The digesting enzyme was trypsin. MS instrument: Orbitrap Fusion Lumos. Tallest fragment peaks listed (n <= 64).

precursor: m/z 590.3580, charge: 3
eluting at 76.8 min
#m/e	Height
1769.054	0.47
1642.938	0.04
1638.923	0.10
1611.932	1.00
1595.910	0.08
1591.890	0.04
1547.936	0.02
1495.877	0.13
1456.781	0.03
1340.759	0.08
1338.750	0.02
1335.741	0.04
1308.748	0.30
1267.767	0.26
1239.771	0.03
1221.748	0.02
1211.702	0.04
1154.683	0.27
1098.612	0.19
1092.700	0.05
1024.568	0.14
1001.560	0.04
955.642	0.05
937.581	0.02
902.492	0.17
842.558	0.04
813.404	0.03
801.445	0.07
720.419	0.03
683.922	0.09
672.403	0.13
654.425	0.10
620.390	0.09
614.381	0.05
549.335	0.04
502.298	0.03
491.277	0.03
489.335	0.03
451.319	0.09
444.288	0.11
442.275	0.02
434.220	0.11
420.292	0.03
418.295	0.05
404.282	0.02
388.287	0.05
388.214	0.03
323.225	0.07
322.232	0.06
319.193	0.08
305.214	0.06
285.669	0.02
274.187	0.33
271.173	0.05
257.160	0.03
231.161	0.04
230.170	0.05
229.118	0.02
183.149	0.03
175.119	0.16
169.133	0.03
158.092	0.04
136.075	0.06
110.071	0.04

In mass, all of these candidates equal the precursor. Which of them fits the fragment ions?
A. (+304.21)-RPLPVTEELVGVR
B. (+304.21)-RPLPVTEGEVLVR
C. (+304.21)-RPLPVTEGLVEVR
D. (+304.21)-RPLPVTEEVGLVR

Result: C, (+304.21)-RPLPVTEGLVEVR. Counting the matched b and y ions gives 12 for A, 13 for B, 16 for C and 13 for D.

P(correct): 0.99
Peak assignments: 175.12 y1, 274.19 y2, 502.30 y4, 672.40 y6, 801.45 y7, 902.49 y8, 1001.56 y9, 1098.61 y10, 1211.70 y11, 1308.75 y12, 231.16 b1++, 549.34 b7++, 1154.68 b8, 1267.77 b9, 683.92 b10++, 1495.88 b11, 158.09 y1-NH3, 257.16 y2-NH3, 271.17 b2-NH3++, 654.43 b3-NH3, 1239.77 a9, 1769.05 prec, 229.12 internal VE, 305.21 tag ion